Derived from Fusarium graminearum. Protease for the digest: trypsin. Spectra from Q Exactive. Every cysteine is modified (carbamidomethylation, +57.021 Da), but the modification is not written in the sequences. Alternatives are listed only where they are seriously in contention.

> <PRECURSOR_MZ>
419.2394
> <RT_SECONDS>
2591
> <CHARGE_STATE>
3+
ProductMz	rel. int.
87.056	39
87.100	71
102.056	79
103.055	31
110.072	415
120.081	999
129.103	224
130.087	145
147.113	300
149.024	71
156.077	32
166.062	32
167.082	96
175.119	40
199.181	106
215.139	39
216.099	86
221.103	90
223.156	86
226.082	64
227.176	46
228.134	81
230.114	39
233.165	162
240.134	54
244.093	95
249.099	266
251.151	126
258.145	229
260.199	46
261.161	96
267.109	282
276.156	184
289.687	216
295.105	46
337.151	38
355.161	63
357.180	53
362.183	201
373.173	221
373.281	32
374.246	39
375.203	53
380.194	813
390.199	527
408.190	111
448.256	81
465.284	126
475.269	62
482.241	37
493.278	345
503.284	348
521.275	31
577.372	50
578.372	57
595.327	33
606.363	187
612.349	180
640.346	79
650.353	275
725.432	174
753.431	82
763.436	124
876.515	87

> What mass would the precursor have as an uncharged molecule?
First m/z − 1.00728, then × 3: 1254.696 Da.

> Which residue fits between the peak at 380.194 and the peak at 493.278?
The gap equals 113.084 and corresponds to leucine or isoleucine (L/I), which has a residue mass of 113.084.

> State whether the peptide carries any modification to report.
No, none to report.

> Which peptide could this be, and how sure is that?
LEHLLFINEK - 99%

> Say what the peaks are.
  87.06 imm. N
  102.06 imm. E
  110.07 imm. H
  120.08 imm. F
  129.10 y1-H2O
  130.09 y1-NH3
  147.11 y1
  199.18 int(LL-CO)
  215.14 a2
  216.10 int(NE-CO)
  223.16 int(HL-CO)
  226.08 int(NE-H2O)
  227.18 int(LL)
  228.13 int(IN)
  233.17 int(LF-CO)
  244.09 int(NE)
  249.10 int(EH-H2O)
  251.15 int(HL)
  258.15 y2-H2O
  261.16 int(LF)
  267.11 int(EH)
  276.16 y2
  357.18 int(INE)
  362.18 b3-H2O
  373.17 y3-NH3
  374.25 int(LLF)
  375.20 int(FIN)
  380.19 b3
  390.20 y3
  465.28 a4
  475.27 b4-H2O
  493.28 b4
  503.28 y4
  606.36 b5
  650.35 y5
  725.43 a6
  753.43 b6
  763.44 y6
  876.52 y7

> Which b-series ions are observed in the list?
b3, b4, b5 and b6.

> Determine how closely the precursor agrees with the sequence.
Expected m/z 419.2397; deviation -0.7 ppm.